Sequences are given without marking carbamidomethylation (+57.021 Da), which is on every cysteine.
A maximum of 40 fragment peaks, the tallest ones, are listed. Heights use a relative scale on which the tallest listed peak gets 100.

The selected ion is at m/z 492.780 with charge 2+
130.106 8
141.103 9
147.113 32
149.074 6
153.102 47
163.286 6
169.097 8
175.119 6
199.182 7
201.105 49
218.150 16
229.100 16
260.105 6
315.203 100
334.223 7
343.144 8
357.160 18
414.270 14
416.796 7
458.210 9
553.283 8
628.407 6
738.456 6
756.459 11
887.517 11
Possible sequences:
#1 PMQTLVPAK (high, 99%)
Chemical formula: C44H77N11O12S
Share of listed intensity explained: 76%
Protein match: Prosaposin (PSAP, P07602)
Protein positions: 278-286
Precursor neutral mass: 983.545 Da
Termini: one end was not made by the enzyme
Order taken from the database: none
Annotated peaks: 315.20 = y3, 201.11 = a2, 147.11 = y1, 357.16 = b3, 229.10 = b2, 218.15 = y2, 414.27 = y4, 887.52 = y8, 756.46 = y7, 458.21 = b4, 141.10 = int(PA-CO), 553.28 = b5-H2O, 169.10 = int(PA), 628.41 = y6, 738.46 = y7-H2O, 260.11 = int(MQ)

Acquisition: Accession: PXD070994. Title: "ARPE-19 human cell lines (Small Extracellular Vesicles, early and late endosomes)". This sample is of Homo sapiens origin. The sample: strain: ARPE-19; material: late endosomes; genotype: wild type. Proteins were proteolysed with trypsin. Mass spectrometer: Q Exactive HF.